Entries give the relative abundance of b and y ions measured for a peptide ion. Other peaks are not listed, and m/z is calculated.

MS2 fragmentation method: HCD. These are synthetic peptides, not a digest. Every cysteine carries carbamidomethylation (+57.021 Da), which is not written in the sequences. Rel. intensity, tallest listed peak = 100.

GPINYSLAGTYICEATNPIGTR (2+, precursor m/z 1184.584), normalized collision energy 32
155.08 21 b2
175.12 8 y1
268.17 6 b3
333.19 23 y3
382.21 21 b4
446.27 7 y4
543.32 43 y5
545.27 16 b5
632.30 9 b6
657.37 12 y6
745.39 8 b7
758.42 10 y7
816.43 7 b8
829.45 19 y8
958.50 9 y9
1118.53 41 y10
1231.61 40 y11
1394.67 39 y12
1495.72 20 y13
1552.74 100 y14
1623.78 75 y15
1736.86 24 y16
1823.90 46 y17
1986.96 5 y18

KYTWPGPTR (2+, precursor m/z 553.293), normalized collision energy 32
175.12 20 y1
276.17 2 y2
292.17 13 b2
357.19 4 y6²⁺
373.22 2 y3
393.21 6 b3
430.24 6 y4
527.29 100 y5
579.29 7 b4
713.37 26 y6
733.37 2 b6
814.42 73 y7
977.48 44 y8

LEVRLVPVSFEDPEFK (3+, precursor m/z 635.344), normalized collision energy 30
147.11 5 y1
243.13 5 b2
260.64 1 y4²⁺
294.18 18 y2
306.20 3 b5²⁺
355.73 18 b6²⁺
404.26 46 b7²⁺
423.22 1 y3
453.79 3 b8²⁺
456.21 7 y7²⁺
497.31 4 b9²⁺
498.30 6 b4
520.28 73 y4
597.79 9 y10²⁺
611.39 16 b5
635.30 27 y5
710.46 100 b6
764.35 37 y6
831.45 6 y14²⁺
895.97 2 y15²⁺
906.58 26 b8
911.41 26 y7
993.61 17 b9
998.45 67 y8
1097.52 9 y9
1194.57 10 y10

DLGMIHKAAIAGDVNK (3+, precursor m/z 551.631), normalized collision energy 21
229.12 21 b2
286.14 10 b3
358.70 5 y7²⁺
360.22 5 y3
417.18 5 b4
433.73 8 b8²⁺
469.25 18 b9²⁺
493.79 8 y10²⁺
525.79 21 b10²⁺
532.27 28 y5
561.31 23 b11²⁺
562.31 21 y11²⁺
589.82 3 b12²⁺
603.31 33 y6
618.86 23 y12²⁺
647.33 8 b13²⁺
684.38 8 y13²⁺
696.87 8 b14²⁺
712.89 100 y14²⁺
716.39 15 y7
753.89 5 b15²⁺
787.43 8 y8
858.47 5 y9
937.49 5 b9

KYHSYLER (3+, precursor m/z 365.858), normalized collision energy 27
175.12 46 y1
209.13 4 y3²⁺
215.12 4 b3²⁺
258.63 3 b4²⁺
290.66 4 y4²⁺
304.16 48 y2
340.16 1 b5²⁺
402.70 24 y6²⁺
417.25 100 y3
429.22 11 b3
484.24 21 y7²⁺
516.26 5 b4
580.31 37 y4
667.34 50 y5
679.32 1 b5

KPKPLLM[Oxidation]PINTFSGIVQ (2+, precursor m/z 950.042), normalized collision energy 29
147.08 61 y1
226.15 27 b2
246.14 89 y2
354.25 11 b3
359.23 1 y3
416.25 4 y4
503.28 7 y5
517.83 3 b9²⁺
564.39 3 b5
574.85 3 b10²⁺
625.37 10 b11²⁺
650.35 4 y6
677.47 12 b6
698.90 14 b12²⁺
742.42 11 b13²⁺
770.93 67 b14²⁺
824.51 27 b7
827.47 100 b15²⁺
865.44 2 y8
877.01 57 b16²⁺
1034.64 10 b9
1075.58 9 y10
1148.69 5 b10
1249.73 4 b11
1396.80 5 b12
1540.86 3 b14
1653.94 3 b15

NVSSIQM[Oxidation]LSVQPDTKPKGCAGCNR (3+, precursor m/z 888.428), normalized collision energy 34
175.12 9 y1
214.12 54 b2
301.15 5 b3
388.18 5 b4
510.23 15 y9²⁺
574.28 6 y10²⁺
577.25 4 y5
624.80 18 y11²⁺
730.84 47 y13²⁺
794.30 25 y7
794.87 6 y14²⁺
844.40 12 y15²⁺
887.92 33 y16²⁺
944.46 24 y17²⁺
1017.98 7 y18²⁺
1019.45 100 y9
1082.01 9 y19²⁺
1147.55 8 y10
1248.59 24 y11
1460.67 57 y13
1588.73 8 y14

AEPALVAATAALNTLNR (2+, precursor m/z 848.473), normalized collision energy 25
175.12 4 y1
201.09 4 b2
289.16 11 y2
298.14 4 b3
369.18 12 b4
402.25 5 y3
482.26 41 b5
503.29 8 y4
581.33 49 b6
617.34 28 y5
652.37 32 b7
723.40 30 b8
730.42 30 y6
748.43 89 y15²⁺
801.46 50 y7
824.45 17 b9
872.49 42 y8
895.49 7 b10
966.53 12 b11
973.54 52 y9
1044.58 59 y10
1079.61 7 b12
1115.62 100 y11
1193.65 2 b13
1214.69 48 y12
1294.70 2 b14
1327.77 12 y13
1398.81 3 y14
1495.86 4 y15

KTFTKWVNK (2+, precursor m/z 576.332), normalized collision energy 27
147.11 26 y1
230.15 19 b2
261.16 35 y2
360.22 9 y3
377.22 5 b3
461.76 9 y7²⁺
478.27 5 b4
503.28 15 b8²⁺
512.28 67 y8²⁺
546.30 22 y4
606.36 14 b5
674.40 8 y5
775.45 23 y6
891.51 25 b7
922.51 77 y7
1005.55 40 b8
1023.56 100 y8

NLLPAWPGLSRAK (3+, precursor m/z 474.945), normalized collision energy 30
147.11 2 y1
228.13 26 b2
341.22 22 b3
364.72 22 y7²⁺
457.76 19 y8²⁺
461.28 6 y4
493.28 2 y9²⁺
541.81 50 y10²⁺
574.37 4 y5
598.35 19 y11²⁺
603.34 4 b11²⁺
631.39 14 y6
728.44 100 y7
914.52 11 y8
985.56 7 y9